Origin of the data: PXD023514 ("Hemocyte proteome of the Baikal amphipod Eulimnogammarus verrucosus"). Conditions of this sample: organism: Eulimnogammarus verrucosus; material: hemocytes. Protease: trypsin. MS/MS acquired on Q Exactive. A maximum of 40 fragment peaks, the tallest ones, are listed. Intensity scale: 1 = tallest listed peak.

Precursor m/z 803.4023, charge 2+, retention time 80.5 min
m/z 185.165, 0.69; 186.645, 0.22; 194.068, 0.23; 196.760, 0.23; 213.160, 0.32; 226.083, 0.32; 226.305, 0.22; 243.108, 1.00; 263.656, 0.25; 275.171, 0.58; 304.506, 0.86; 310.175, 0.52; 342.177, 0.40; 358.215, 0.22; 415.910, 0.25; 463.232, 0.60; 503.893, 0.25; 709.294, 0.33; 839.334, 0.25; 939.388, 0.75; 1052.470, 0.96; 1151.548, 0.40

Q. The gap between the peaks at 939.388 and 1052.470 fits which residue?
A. With a residue mass of 113.084, leucine or isoleucine (L/I) matches the gap of 113.082.

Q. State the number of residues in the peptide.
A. Length: 15 residues.

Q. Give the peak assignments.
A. y3 = 275.171, y5 = 463.232, y7 = 709.294, y9 = 939.388, y10 = 1052.470, y11 = 1151.548, b2 = 213.160, b3-NH3 = 310.175, a2 = 185.165, NQ internal = 243.108, NQV internal = 342.177

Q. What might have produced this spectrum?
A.
1. VINQVLTEMDGMGAK (99%)

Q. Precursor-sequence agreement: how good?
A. Against the calculated m/z of 803.4024, the error is -0.1 ppm.